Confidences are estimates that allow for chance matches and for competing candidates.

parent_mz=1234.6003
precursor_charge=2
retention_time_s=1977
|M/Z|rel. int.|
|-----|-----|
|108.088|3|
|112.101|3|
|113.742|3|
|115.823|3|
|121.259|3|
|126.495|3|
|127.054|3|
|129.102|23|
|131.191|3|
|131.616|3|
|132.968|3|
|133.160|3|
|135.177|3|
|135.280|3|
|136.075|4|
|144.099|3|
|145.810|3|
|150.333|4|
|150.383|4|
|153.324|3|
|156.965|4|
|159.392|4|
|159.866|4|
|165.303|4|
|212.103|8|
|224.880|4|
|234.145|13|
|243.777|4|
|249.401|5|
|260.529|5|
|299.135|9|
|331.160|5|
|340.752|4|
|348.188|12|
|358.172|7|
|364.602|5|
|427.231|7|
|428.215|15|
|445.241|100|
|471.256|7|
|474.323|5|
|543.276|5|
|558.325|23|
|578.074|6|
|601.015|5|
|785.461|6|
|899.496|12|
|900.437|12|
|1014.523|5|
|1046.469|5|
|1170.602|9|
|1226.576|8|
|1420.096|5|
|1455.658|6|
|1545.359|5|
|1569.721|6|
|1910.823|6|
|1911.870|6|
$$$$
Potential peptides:
1. IKNDKGEDYYLDDNGGILPNSK | very likely
Molecular formula: C107H166N28O39
Explained intensity: 65%
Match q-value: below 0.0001
Order taken from the database: I1-D4, K5-D8, L11-D12, G15-I17, S21-K22
Peak labels: y2 234.15, y3 348.19, y4 445.24, y5 558.33, y8 785.46, y9 899.50, y10 1014.52, b4 471.26, b8 900.44, b10 1226.58, b13 1569.72, y1-H2O 129.10, y3-NH3 331.16, y4-H2O 427.23, y4-NH3 428.22, b9-NH3 1046.47, internal PN 212.10, internal PNS 299.14, internal KND 358.17, imm. Y 136.08

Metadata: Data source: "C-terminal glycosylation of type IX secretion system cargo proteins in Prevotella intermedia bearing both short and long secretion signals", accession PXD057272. organism=Prevotella intermedia ATCC 25611 = DSM 20706. Recorded for this sample: strain: ATCC 25611; medium: brain-heart infusion and tryptic soy broth with hemin, vitamin K and cysteine; time: 24 h growth. The peptides come from proteins digested with trypsin. Data were collected on Orbitrap Fusion Lumos.